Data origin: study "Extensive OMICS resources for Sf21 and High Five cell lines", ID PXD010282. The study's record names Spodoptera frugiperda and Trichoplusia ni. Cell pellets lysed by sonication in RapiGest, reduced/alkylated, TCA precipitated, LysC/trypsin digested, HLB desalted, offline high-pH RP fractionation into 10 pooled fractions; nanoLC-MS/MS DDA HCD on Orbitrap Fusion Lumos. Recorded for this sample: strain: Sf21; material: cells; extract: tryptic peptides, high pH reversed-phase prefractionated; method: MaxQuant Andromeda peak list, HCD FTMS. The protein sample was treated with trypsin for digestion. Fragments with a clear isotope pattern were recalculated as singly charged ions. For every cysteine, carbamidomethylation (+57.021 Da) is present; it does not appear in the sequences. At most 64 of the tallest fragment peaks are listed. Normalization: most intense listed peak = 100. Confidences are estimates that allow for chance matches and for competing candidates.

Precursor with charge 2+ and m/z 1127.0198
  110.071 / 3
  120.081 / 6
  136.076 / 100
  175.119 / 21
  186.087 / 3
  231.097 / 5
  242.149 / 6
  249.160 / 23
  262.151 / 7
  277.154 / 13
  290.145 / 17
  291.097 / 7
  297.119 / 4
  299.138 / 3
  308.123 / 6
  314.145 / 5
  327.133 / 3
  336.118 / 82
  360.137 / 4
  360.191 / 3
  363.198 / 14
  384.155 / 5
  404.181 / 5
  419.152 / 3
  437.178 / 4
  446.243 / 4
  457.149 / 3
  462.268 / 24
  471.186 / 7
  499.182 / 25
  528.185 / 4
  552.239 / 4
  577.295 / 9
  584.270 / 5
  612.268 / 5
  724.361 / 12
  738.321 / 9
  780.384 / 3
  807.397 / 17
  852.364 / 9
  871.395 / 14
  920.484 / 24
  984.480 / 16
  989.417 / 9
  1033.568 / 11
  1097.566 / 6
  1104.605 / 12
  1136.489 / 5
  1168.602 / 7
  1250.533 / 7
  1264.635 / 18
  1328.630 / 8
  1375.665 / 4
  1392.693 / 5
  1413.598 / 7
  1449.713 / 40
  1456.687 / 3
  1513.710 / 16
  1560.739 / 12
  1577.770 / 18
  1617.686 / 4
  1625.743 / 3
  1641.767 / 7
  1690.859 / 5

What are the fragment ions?
175.119 y1+ | 262.151 y2+ | 363.198 y3+ | 462.268 y4+ | 577.295 y5+ | 724.361 y6+ | 871.395 y7+ | 984.480 y8+ | 1097.566 y9+ | 1168.602 y10+ | 1328.630 y11+ | 1456.687 y12+ | 1513.710 y13+ | 1641.767 y14+ | 336.118 b3+ | 499.182 b4+ | 612.268 b5+ | 807.397 y7-CH4SO+ | 920.484 y8-CH4SO+ | 1033.568 y9-CH4SO+ | 1104.605 y10-CH4SO+ | 1264.635 y11-CH4SO+ | 1392.693 y12-CH4SO+ | 1449.713 y13-CH4SO+ | 1577.770 y14-CH4SO+ | 1690.859 y15-CH4SO+ | 308.123 a3+ | 471.186 a4+ | 584.270 a5+ | 186.087 internal QG | 242.149 internal IQ | 249.160 internal YI-CO | 277.154 internal YI | 299.138 internal YY-CO | 314.145 internal QGQ | 327.133 internal YY | 384.155 internal GYY | 120.081 F immonium | 136.076 Y immonium

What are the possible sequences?
DGYYIQGQCAIIM[Oxidation]FDVTSR
Estimated confidence: very high

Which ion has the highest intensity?
The peak at m/z 136.076 is Y immonium: the immonium ion of tyrosine.